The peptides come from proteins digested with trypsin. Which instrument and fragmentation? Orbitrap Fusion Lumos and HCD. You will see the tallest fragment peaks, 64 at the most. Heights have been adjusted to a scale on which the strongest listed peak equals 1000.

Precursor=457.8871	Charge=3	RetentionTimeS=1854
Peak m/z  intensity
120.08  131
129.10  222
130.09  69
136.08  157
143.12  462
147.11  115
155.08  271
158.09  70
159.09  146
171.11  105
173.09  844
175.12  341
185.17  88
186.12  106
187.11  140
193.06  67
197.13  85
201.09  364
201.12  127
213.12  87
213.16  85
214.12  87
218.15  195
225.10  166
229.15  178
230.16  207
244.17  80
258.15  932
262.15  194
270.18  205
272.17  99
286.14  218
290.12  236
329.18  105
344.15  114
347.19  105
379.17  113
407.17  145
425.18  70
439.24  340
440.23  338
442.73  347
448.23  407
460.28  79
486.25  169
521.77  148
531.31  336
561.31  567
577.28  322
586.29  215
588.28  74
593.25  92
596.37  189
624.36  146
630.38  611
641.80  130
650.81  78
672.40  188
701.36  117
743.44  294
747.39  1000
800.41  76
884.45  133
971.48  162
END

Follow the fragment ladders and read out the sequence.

At charge 3+, a precursor m/z of 457.8871 gives a neutral mass of 1370.639 Da.

The y series is read from the C-terminus and starts from water plus a proton (19.018):
y1 175.12: +156.10 = R
y2 262.15: +87.03 = S
y3 448.23: +186.08 = W
y4 561.31: +113.08 = L/I
y5 747.39: +186.08 = W
y6 884.45: +137.06 = H
y7 971.48: +87.03 = S
MH+ exceeds the last y ion by 400.17, corresponding to a gap (residues unknown)

Result: (400.17 Da)SHWLWSR, incomplete where a mass is shown. L = Leu or Ile.

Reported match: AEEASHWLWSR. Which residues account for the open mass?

400.17: AEEA, 400.159 by calculation
Whole peptide: calculated 1370.637 Da, measured 1370.639.

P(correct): 99%
Peak assignments:
158.09 y1-NH3+
159.09 W immonium
173.09 a2+
175.12 y1+
201.09 b2+
225.10 internal-SH
262.15 y2+
425.18 internal-EASH
442.73 y6++
448.23 y3+
486.25 y7++
521.77 y8++
561.31 y4+
577.28 y9-H2O++
586.29 y9++
641.80 y10-H2O++
650.81 y10++
747.39 y5+
884.45 y6+
971.48 y7+